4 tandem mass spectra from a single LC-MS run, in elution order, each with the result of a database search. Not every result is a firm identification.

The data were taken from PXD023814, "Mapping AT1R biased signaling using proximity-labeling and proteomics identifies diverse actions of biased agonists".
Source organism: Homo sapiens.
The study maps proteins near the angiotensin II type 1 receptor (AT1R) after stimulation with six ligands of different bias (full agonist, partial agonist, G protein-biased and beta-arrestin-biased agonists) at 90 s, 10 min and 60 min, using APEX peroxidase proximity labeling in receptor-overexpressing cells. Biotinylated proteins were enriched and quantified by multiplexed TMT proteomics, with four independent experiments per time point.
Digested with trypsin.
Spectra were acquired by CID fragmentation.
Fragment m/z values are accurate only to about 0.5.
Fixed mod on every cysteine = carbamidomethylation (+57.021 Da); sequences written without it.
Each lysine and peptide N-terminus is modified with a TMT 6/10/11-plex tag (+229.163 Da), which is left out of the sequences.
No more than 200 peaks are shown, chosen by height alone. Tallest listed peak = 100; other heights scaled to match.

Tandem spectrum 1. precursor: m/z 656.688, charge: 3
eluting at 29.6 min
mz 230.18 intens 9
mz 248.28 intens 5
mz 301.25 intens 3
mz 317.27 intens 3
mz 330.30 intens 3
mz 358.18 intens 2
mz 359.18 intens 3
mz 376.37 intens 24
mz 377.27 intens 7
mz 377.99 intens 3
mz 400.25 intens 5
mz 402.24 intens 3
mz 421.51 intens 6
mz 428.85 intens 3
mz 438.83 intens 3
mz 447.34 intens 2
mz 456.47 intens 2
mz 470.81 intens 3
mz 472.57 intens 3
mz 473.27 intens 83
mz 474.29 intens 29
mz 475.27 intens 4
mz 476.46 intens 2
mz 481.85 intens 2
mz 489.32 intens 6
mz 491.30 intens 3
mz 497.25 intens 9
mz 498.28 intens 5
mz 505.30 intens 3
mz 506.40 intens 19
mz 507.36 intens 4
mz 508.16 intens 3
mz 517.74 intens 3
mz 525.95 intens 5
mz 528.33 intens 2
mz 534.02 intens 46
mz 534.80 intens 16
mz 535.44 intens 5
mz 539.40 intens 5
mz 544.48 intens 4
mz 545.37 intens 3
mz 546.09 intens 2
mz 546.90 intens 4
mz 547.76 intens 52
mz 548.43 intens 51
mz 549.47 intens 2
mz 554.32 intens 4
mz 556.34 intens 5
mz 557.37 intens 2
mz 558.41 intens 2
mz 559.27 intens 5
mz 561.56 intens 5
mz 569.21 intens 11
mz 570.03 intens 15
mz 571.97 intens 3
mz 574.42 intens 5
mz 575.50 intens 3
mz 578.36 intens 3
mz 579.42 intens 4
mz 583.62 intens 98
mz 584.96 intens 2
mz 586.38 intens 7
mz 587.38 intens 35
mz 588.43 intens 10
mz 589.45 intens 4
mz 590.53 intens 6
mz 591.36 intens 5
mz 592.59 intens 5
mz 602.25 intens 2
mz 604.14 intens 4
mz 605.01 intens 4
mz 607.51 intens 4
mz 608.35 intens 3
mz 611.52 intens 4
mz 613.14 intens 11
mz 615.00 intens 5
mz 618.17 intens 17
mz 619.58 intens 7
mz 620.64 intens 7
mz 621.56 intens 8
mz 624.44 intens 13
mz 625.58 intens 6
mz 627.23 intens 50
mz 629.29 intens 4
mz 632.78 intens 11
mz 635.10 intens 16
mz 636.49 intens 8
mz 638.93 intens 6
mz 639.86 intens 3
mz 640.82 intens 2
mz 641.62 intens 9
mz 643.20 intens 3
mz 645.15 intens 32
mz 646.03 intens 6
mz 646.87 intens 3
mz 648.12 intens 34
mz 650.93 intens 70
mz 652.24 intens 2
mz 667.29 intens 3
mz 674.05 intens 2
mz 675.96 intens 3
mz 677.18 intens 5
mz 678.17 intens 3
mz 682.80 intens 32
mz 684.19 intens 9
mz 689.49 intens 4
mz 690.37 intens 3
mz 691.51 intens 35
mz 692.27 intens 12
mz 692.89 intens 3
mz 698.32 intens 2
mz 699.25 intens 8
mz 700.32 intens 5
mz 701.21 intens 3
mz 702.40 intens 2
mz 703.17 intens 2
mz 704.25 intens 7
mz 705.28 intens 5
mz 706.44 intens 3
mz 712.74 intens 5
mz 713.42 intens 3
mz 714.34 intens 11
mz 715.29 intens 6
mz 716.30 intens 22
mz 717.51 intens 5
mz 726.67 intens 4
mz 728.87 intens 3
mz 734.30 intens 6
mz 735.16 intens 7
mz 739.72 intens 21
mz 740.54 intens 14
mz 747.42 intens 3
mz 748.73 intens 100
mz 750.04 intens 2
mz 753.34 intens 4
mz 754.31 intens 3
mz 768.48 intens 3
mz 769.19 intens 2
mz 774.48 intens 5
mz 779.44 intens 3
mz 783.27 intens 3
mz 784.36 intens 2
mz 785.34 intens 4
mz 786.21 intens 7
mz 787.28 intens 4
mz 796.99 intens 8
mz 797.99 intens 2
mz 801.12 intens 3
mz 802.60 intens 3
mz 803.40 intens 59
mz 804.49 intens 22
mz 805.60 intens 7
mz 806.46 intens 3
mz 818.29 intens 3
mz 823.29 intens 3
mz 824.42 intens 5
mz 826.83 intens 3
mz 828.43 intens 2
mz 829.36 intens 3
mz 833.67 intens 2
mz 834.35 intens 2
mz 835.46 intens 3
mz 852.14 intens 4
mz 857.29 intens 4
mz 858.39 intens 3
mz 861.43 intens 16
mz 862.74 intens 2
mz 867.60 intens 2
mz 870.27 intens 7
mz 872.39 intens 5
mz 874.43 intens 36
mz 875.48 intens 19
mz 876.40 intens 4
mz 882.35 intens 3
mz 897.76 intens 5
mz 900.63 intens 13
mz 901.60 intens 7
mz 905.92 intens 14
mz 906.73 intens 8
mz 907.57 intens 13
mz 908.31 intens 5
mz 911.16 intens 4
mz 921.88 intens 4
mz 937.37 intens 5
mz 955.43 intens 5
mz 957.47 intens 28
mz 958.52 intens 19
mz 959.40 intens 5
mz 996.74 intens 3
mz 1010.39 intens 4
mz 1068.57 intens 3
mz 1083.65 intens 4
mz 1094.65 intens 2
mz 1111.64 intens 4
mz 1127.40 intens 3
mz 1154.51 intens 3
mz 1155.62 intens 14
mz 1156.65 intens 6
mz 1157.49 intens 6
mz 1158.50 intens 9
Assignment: AVWAGWGHASENPK
Confidence in the match: firm
Modified residues: only the fixed ones; Share of listed intensity explained: 46%; Precursor neutral mass: 1967.042 Da
Ion assignments: 301.25 b1 | 376.37 y1 | 377.27 y1 isotope | 400.25 b2 | 473.27 y2 | 474.29 y2 isotope | 497.25 y7-H2O++ | 506.40 y7++ | 547.76 b8++ | 583.62 b9++ | 586.38 b3 | 587.38 y3 | 588.43 y3 isotope | 627.23 b10++ | 650.93 prec-H2O+++ | 691.51 b11++ | 714.34 b5 | 715.29 b5 isotope | 716.30 y4 | 748.73 b12++ | 796.99 b13++ | 803.40 y5 | 804.49 y5 isotope | 874.43 y6 | 875.48 y6 isotope | 957.47 b7 | 958.52 b7 isotope | 1068.57 y8

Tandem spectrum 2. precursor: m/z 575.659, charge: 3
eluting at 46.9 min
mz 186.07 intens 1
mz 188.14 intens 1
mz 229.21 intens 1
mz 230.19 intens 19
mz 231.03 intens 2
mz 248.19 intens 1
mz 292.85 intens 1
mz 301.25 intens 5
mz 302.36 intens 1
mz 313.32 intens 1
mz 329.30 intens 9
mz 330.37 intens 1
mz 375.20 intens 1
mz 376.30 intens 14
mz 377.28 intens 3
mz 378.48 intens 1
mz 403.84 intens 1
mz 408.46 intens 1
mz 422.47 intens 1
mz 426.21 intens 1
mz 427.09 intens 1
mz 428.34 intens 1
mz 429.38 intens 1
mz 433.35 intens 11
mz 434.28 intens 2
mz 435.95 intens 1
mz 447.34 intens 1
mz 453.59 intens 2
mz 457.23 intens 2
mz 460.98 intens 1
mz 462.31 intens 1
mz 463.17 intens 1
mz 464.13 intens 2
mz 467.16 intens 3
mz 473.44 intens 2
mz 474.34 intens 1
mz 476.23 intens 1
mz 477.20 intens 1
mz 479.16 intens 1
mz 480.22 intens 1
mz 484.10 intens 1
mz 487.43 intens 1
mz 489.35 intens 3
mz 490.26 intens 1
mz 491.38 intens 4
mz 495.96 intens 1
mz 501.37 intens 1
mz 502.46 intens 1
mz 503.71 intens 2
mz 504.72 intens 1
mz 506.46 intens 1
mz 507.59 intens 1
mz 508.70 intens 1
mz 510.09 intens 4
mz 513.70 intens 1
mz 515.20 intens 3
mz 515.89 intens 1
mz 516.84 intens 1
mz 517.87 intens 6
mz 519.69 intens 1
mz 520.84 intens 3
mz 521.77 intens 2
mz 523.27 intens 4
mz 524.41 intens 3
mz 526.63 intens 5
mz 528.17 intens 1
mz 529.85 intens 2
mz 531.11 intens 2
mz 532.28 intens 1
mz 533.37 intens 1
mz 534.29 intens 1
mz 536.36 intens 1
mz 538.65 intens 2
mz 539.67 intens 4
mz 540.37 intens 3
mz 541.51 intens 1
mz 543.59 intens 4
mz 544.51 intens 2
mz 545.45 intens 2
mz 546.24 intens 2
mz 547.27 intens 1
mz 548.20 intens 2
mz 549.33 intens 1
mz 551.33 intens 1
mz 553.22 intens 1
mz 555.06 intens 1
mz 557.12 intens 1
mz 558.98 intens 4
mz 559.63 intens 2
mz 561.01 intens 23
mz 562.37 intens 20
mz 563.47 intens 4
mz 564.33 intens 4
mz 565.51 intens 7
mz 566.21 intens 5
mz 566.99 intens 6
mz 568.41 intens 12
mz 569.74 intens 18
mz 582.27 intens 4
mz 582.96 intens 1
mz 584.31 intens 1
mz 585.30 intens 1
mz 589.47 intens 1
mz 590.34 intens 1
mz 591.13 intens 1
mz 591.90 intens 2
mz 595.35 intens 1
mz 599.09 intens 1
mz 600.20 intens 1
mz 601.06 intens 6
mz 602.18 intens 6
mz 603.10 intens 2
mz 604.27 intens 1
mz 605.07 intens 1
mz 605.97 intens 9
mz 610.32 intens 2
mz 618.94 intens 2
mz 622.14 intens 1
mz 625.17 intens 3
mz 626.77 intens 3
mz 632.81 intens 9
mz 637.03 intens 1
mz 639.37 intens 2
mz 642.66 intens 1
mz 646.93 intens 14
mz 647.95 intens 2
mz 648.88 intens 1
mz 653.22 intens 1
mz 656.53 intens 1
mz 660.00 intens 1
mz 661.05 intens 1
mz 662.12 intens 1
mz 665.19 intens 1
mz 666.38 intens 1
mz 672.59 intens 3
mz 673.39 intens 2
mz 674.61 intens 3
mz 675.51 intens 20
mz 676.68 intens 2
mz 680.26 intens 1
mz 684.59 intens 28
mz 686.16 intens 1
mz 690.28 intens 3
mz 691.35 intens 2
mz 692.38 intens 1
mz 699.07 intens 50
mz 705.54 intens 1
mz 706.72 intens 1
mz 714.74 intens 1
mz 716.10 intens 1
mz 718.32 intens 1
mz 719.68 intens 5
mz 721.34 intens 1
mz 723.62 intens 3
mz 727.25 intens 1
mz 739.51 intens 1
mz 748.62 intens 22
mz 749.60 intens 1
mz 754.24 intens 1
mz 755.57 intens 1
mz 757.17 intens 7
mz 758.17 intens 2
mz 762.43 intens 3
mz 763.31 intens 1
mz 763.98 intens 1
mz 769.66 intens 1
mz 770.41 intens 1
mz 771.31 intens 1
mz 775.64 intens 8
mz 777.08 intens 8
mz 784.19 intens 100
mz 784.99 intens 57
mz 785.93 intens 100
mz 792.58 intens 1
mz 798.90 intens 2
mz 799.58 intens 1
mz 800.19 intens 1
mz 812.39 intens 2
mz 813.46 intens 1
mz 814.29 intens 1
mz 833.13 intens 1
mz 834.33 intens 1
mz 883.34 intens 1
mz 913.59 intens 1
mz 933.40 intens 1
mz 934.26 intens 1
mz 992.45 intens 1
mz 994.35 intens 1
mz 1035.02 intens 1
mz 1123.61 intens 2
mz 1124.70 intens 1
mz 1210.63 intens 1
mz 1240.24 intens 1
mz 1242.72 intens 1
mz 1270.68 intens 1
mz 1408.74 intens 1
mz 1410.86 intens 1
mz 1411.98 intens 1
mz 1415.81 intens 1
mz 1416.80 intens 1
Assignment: VWSPLVTEEGK and a sodium ion in place of a proton (+21.982 Da), position not fixed by the fragments
Confidence in the match: good
Precursor neutral mass: 1723.955 Da
Ion assignments: 301.25 a1 | 329.30 b1 | 376.30 y1 | 377.28 y1 isotope | 433.35 y2 | 434.28 y2 isotope | 515.20 b2 | 562.37 y8++ or b8-H2O++ | 569.74 prec-H2O+++ | 605.97 y9++ | 646.93 b9++ | 675.51 b10++ | 699.07 y10++ | 1123.61 y8 | 1124.70 y8 isotope

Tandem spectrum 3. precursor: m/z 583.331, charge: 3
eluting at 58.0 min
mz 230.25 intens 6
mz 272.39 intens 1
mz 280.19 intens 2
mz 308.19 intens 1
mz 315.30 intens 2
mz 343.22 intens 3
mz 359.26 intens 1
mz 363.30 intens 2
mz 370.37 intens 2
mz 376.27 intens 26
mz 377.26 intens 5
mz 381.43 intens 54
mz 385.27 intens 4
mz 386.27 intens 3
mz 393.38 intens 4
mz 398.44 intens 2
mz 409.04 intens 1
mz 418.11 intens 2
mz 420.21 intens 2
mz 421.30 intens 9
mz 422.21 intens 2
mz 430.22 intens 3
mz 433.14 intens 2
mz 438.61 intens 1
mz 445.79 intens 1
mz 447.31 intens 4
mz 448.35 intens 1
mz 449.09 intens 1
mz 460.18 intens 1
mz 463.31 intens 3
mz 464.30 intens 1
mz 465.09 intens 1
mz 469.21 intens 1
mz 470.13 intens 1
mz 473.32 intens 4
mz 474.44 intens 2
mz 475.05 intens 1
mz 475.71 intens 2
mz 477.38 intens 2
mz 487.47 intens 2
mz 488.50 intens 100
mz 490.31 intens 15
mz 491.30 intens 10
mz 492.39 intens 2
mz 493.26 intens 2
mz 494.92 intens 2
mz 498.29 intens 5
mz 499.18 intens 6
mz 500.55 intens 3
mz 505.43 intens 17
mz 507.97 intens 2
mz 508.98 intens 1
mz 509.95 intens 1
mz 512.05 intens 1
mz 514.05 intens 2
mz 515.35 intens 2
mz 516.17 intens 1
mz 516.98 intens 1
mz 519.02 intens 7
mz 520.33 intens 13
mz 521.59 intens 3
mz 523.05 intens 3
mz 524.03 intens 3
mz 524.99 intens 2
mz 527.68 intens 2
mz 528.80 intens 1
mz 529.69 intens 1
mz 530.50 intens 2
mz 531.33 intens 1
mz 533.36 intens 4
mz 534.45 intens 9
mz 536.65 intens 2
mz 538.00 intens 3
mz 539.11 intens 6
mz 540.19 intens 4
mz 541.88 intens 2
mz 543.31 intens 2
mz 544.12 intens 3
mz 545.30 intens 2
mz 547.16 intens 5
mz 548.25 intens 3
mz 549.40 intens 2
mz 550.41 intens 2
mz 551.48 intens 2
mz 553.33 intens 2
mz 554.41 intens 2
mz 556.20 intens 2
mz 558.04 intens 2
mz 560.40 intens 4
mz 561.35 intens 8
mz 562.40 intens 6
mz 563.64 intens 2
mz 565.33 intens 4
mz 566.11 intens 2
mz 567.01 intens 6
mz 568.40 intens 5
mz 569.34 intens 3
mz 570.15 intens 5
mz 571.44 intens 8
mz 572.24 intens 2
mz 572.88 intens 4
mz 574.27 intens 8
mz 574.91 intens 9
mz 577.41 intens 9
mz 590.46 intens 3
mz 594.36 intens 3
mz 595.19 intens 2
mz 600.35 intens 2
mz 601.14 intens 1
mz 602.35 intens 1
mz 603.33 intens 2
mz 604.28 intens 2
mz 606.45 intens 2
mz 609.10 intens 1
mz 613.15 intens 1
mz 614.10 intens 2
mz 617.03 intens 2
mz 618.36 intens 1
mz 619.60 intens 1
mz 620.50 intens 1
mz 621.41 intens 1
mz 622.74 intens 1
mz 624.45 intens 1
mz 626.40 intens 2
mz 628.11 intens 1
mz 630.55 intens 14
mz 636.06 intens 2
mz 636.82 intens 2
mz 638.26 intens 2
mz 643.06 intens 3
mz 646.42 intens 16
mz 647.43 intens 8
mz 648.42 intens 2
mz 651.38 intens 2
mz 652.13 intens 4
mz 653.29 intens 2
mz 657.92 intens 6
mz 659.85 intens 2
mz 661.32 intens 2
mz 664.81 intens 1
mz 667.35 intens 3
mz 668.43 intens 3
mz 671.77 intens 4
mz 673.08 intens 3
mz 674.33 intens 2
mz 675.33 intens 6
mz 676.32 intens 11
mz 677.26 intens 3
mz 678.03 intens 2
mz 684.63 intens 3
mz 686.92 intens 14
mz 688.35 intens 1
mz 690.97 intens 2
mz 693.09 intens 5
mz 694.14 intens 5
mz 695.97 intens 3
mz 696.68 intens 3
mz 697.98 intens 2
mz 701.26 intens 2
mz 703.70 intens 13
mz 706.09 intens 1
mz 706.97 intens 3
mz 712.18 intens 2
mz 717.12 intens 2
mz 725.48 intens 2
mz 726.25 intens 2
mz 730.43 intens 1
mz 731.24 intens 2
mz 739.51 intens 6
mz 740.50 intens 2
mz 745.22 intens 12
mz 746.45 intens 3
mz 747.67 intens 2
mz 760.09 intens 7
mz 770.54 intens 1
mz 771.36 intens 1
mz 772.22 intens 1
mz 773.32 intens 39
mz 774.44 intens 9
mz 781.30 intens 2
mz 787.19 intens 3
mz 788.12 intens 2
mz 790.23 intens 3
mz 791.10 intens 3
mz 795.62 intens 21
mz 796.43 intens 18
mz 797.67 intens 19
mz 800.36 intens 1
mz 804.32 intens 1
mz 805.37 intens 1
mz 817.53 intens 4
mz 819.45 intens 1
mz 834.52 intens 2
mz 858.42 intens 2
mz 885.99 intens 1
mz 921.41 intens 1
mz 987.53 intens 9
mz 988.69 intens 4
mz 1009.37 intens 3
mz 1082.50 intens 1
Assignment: ISMPDVDLHLK with a sodium ion in place of a proton (+21.982 Da) (unlocalised)
Confidence in the match: tentative
Precursor neutral mass: 1746.971 Da
Ion assignments: 343.22 b1 | 376.27 y1 | 377.26 y1 isotope | 430.22 b2 | 505.43 b7++ | 561.35 b3 | 577.41 prec-H2O+++ | 626.40 y3 | 630.55 b9++ | 686.92 b10++ | 703.70 y10++ | 739.51 y4 | 740.50 y4 isotope | 795.62 b5

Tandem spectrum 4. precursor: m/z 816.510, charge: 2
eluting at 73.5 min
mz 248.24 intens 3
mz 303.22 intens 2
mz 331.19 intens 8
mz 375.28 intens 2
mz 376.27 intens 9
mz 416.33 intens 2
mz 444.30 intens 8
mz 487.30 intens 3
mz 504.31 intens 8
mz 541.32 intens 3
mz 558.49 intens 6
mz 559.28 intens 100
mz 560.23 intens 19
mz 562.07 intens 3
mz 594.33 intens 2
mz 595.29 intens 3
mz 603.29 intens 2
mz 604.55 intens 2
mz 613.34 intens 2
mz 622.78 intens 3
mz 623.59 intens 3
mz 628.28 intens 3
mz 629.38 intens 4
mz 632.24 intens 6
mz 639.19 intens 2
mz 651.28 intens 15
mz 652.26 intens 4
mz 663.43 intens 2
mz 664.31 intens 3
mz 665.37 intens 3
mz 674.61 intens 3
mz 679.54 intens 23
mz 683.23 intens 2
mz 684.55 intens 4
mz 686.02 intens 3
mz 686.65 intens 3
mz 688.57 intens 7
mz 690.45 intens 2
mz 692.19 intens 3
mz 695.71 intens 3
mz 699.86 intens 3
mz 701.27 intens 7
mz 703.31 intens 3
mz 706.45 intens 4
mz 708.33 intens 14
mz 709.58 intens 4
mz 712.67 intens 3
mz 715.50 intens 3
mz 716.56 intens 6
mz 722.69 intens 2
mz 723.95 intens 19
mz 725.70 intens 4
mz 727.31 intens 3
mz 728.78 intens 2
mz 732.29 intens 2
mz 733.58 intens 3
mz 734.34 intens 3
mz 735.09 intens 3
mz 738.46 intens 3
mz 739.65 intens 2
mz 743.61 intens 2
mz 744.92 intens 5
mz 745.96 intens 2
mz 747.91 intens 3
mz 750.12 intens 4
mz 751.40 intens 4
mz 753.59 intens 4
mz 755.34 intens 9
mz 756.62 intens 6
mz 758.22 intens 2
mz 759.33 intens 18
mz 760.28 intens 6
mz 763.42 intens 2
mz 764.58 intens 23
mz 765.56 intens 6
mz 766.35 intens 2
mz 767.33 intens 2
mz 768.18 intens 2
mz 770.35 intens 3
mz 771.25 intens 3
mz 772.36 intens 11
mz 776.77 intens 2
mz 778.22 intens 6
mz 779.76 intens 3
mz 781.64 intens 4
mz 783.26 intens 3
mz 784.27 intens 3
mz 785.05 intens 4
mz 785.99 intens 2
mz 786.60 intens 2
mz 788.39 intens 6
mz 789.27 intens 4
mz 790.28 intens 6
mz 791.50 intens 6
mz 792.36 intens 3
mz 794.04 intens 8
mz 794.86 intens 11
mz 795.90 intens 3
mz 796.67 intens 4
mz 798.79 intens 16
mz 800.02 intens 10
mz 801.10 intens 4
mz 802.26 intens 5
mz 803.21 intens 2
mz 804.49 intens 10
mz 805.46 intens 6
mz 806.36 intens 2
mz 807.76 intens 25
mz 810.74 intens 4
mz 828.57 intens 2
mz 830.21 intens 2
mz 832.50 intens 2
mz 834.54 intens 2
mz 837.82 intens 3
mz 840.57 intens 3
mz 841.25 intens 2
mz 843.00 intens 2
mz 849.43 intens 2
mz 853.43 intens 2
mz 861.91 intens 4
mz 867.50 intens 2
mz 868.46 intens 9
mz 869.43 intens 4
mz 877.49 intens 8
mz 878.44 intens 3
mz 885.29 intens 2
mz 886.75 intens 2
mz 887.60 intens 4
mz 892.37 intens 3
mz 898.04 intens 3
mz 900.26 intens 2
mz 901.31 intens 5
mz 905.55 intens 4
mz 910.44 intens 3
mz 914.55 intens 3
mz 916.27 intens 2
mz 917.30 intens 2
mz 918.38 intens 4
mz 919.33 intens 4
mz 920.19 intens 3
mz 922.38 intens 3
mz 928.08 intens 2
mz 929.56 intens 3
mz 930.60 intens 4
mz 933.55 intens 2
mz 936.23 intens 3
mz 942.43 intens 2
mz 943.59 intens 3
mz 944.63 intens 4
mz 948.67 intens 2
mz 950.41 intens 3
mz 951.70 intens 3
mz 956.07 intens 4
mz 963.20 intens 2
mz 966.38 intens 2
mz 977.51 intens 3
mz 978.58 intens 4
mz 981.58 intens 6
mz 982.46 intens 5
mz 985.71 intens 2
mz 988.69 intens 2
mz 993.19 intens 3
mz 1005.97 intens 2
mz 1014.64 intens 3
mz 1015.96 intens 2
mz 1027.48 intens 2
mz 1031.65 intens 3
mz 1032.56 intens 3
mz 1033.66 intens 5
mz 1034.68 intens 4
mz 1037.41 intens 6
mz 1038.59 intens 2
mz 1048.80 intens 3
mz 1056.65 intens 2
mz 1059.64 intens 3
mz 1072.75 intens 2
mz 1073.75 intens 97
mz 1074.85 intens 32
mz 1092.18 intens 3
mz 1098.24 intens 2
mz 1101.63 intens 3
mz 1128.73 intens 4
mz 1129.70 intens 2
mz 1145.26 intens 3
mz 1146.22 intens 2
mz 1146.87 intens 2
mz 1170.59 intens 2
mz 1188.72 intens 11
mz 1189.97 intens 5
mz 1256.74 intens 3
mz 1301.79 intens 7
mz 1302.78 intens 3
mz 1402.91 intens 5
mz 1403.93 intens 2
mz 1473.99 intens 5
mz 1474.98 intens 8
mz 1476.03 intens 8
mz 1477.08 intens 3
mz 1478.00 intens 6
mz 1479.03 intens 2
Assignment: TIDPVILFQK
Confidence in the match: firm
Modified residues: only the fixed ones; Share of listed intensity explained: 38%; Precursor neutral mass: 1631.005 Da
Ion assignments: 303.22 a1 | 331.19 b1 | 376.27 y1 | 416.33 a2 | 444.30 b2 | 504.31 y2 | 541.32 b3-H2O | 559.28 b3 | 560.23 b3 isotope | 651.28 y3 | 652.26 y3 isotope | 755.34 b5 | 764.58 y4 | 765.56 y4 isotope | 807.76 prec-H2O++ | 868.46 b6 | 869.43 b6 isotope | 981.58 b7 | 1073.75 y7 | 1074.85 y7 isotope | 1128.73 b8 | 1129.70 b8 isotope | 1188.72 y8 | 1256.74 b9 | 1301.79 y9 | 1302.78 y9 isotope